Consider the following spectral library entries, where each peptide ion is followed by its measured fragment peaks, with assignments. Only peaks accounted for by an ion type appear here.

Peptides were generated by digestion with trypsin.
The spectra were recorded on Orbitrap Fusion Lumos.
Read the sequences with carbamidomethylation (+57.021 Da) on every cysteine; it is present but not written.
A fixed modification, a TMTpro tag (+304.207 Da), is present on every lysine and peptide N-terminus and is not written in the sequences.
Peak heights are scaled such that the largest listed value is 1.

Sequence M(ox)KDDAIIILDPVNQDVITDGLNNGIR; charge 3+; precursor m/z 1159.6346
500.295	0.095 (b3 2+)
554.255	0.096 (internal PVNQD)
557.807	0.170 (b4 2+)
573.313	0.093 (y5)
593.325	0.248 (b5 2+)
640.858	0.075 (b6-H2O 2+)
649.866	0.621 (b6 2+)
706.409	1.000 (b7 2+)
743.414	0.472 (y7)
762.949	0.612 (b8 2+)
819.492	0.130 (b9 2+)
858.437	0.124 (y8)
877.006	0.449 (b10 2+)
959.484	0.370 (y9)
1072.577	0.204 (y10)
1171.639	0.242 (y11)
1286.683	0.154 (y12)
1298.735	0.096 (b6)
1411.827	0.109 (b7)
1528.766	0.101 (y14)
1724.896	0.411 (y16)
1839.935	0.119 (y17)
Probability correct: 99%

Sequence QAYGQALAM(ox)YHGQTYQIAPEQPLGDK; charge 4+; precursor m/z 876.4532
136.075	0.072 (imm Y)
183.149	0.073 (internal PL-CO)
211.144	0.038 (internal PL)
227.101	0.257 (internal PE)
258.108	0.038 (internal EQ)
298.138	0.034 (internal APE)
305.214	0.060 (intact tag)
355.160	0.469 (internal PEQ)
417.256	0.328 (y5 2+)
426.197	0.046 (internal APEQ)
433.272	0.082 (b1)
451.319	0.372 (y1)
472.280	0.150 (y6-H2O 2+)
481.283	0.043 (y6 2+)
504.310	0.110 (b2)
566.346	0.156 (y2)
585.821	0.060 (y8-NH3 2+)
594.333	0.170 (y8 2+)
623.367	0.599 (y3)
667.373	0.107 (b3)
724.394	0.038 (b4)
736.453	0.203 (y4)
777.887	0.109 (b11 2+)
806.399	0.062 (b12 2+)
833.503	1.000 (y5)
852.455	0.085 (b5)
870.427	0.145 (b13 2+)
911.941	0.164 (b14-H2O 2+)
920.950	0.134 (b14 2+)
923.489	0.097 (b6)
944.537	0.065 (y6-NH3)
993.477	0.083 (b15-H2O 2+)
1002.483	0.159 (b15 2+)
1066.510	0.487 (b16 2+)
1123.048	0.228 (b17 2+)
1158.572	0.240 (b18 2+)
1187.657	0.158 (y8)
1417.697	0.034 (b10)
2981.484	0.054 (y24-H2O)
Probability correct: 99%